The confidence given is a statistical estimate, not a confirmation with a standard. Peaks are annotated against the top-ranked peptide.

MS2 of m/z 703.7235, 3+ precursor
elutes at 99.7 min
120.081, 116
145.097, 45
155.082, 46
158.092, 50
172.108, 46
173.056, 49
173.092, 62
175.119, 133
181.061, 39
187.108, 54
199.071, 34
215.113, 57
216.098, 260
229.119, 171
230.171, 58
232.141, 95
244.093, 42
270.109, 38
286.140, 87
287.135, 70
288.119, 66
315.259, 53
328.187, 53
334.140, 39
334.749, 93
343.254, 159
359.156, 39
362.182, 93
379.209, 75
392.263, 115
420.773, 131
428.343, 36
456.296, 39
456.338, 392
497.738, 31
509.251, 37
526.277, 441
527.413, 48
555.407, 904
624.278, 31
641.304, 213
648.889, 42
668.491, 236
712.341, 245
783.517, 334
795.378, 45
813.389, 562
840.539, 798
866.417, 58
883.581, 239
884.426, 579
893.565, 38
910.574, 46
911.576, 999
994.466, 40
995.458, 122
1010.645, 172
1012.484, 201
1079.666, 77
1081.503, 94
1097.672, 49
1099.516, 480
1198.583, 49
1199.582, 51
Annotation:
  175.119 y1+
  232.141 y2+
  379.209 y3+
  526.277 y4+
  641.304 y5+
  712.341 y6+
  813.389 y7+
  884.426 y8+
  1012.484 y9+
  1099.516 y10+
  1198.583 y11+
  343.254 b1+
  456.338 b2+
  555.407 b3+
  668.491 b4+
  783.517 b5+
  840.539 b6+
  911.576 b7+
  1010.645 b8+
  1097.672 b9+
  158.092 y1-NH3+
  215.113 y2-NH3+
  362.182 y3-NH3+
  509.251 y4-NH3+
  624.278 y5-NH3+
  795.378 y7-H2O+
  866.417 y8-H2O+
  994.466 y9-H2O+
  995.458 y9-NH3+
  497.738 y9-H2O++
  1081.503 y10-H2O+
  893.565 b7-H2O+
  1079.666 b9-H2O+
  315.259 a1+
  428.343 a2+
  527.413 a3+
  883.581 a7+
  145.097 internal-AT-CO
  155.082 internal-AT-H2O
  173.056 internal-N(deam)G
  173.092 internal-AT
  187.108 internal-VS
  216.098 internal-SQ
  229.119 internal-LN(deam)
  244.093 internal-N(deam)GA
  270.109 internal-TAD-H2O
  286.140 internal-LN(deam)G
  287.135 internal-SQA
  288.119 internal-TAD
  328.187 internal-VLN(deam)
  334.140 internal-ADF
  359.156 internal-ATAD
  120.081 imm F
  230.171 cleaved tag
  1199.582 y11+ isotope
Candidate sequences:
1) (tmt)-LLVLN(deam)GAVSQATADFFGR (99%)
Modified residues: a TMT 6/10/11-plex tag on the N-terminus and deamidation on N5; Monoisotopic mass: 2108.1469 Da; Mass error: +0.8 ppm; Cleavages seen: 17 of 17; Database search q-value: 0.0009; Neutral mass: 2108.149 Da

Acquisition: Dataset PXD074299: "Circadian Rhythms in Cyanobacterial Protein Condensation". The biological source of the sample is Synechococcus elongatus PCC 7942 = FACHB-805. Sample details: strain: PCC 7942; time: dawn; extract: insoluble pellet fraction. Proteolysis was carried out with trypsin. Which instrument and fragmentation? Orbitrap Fusion Lumos and HCD.